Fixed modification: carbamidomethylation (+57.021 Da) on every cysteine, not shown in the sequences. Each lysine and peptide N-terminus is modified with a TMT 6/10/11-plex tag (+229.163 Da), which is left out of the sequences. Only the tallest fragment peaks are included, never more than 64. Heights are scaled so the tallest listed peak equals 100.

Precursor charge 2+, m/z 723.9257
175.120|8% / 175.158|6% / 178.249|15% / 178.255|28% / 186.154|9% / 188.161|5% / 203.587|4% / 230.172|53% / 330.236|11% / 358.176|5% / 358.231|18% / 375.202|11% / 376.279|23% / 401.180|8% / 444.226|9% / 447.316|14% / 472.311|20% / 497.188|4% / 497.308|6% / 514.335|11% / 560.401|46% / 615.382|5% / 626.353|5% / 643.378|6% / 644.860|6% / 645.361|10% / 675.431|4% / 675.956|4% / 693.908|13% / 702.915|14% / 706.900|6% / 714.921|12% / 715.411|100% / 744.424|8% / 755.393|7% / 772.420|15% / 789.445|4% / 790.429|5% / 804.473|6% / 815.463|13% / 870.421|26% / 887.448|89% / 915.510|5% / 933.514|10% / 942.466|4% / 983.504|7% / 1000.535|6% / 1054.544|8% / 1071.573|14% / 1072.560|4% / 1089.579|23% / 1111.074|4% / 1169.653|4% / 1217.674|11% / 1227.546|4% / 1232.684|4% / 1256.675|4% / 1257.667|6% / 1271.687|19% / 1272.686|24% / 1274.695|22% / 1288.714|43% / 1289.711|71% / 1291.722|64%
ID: QREEDLAK
Probability: 0.99
Molecular formula: C56[13C]8H109N15[15N]2O20 | Mass error: +8.6 ppm | Bond coverage: 7 of 7 | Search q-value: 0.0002 | Protein match: Peptidase M23 (Dhaf_4740, B8FYY3) | Neutral mass: 1445.837 Da
Fragment matches: [(230.172, "intact tag"), (330.236, "a1"), (358.231, "b1"), (376.279, "y1"), (444.226, "b5++"), (447.316, "y2"), (497.308, "b2-NH3"), (514.335, "b2"), (560.401, "y3"), (615.382, "a3"), (626.353, "b3-NH3"), (643.378, "b3"), (675.431, "y4"), (714.921, "precursor-H2O++"), (715.411, "precursor-NH3++"), (744.424, "a4"), (755.393, "b4-NH3"), (772.420, "b4"), (804.473, "y5"), (870.421, "b5-NH3"), (887.448, "b5"), (915.510, "y6-H2O"), (933.514, "y6"), (983.504, "b6-NH3"), (1000.535, "b6"), (1054.544, "b7-NH3"), (1071.573, "b7")]

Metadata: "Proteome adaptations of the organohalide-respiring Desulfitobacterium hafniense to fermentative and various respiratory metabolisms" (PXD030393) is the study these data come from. This sample is of Desulfitobacterium hafniense DCB-2 origin. Conditions of this sample: strain: DCB-2; material: cells; extract: OFF-Gel peptide fraction; fraction: 02. The protein sample was treated with trypsin for digestion. Fragment spectra were generated by HCD and measured on Orbitrap Fusion Lumos.